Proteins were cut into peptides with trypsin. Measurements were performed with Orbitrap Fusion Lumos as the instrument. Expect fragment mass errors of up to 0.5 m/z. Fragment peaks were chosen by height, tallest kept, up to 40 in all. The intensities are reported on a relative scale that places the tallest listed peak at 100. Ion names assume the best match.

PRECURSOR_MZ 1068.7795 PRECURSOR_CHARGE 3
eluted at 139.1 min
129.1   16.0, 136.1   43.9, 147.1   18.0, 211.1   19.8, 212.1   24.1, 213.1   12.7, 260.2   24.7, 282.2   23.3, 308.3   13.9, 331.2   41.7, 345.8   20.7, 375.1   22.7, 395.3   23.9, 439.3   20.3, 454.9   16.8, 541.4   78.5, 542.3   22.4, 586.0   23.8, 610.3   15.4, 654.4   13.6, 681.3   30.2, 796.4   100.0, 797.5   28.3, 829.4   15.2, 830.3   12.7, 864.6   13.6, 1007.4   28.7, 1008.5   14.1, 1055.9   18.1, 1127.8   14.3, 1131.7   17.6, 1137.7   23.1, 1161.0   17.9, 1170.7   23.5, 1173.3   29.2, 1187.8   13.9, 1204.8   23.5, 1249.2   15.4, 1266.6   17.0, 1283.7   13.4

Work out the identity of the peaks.
147.1	y1
260.2	y2
331.2	y3
541.4	y5
654.4	y6
1204.8	y20(2+)
439.3	b4
610.3	b6
681.3	b7
796.4	b8
1007.4	b10
586.0	b11(2+)
1161.0	b20(2+)
129.1	y1-H2O
1249.2	y22-H3PO4(2+)
1266.6	b12-NH3
1283.7	b12 or b23-H3PO4(2+)
136.1	Y immonium
542.3	y5 isotope
797.5	b8 isotope
1008.5	b10 isotope

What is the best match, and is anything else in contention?
HSTLGNADPNYLNDDDES[+79.9663]S[+79.9663]DDDLPLALK
Probability correct: 0.95
Close rivals: none

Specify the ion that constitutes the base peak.
m/z 796.4 is b8: the first 8 residues (HSTLGNAD), charge 1+.

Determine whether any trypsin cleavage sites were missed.
No missed cleavages.

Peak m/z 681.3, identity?
m/z 681.3 represents b7, namely the first 7 residues (HSTLGNA), charge 1+.

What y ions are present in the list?
y1, y2, y3, y5, y6 and y20.